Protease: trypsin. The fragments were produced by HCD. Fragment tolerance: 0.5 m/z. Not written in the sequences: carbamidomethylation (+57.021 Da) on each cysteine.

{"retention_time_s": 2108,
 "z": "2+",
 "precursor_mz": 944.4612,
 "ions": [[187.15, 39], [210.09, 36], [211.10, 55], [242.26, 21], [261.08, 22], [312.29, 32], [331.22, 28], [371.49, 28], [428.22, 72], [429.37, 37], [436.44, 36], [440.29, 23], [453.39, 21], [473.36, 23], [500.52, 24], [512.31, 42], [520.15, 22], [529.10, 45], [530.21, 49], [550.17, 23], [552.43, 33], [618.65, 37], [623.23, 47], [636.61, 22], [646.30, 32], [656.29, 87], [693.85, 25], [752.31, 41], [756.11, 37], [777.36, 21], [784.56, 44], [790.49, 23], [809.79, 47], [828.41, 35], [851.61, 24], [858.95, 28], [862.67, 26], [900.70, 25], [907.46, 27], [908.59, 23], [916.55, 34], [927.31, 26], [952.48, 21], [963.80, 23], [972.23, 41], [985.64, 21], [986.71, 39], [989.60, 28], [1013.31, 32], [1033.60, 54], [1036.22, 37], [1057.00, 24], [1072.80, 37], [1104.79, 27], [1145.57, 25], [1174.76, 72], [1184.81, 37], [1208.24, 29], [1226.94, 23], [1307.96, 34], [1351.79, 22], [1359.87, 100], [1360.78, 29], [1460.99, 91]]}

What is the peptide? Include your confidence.
ADLQTGGASTSSGQQAPVGR - 99%

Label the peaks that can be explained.
y3 = 331.22, y10 = 986.71, y12 = 1174.76, y15 = 1359.87, y16 = 1460.99, y18^2 = 851.61, b2 = 187.15, b11 = 989.60, b5-NH3 = 512.31, b9-NH3 = 784.56, y4 or b4 = 428.22, y15 M+1 = 1360.78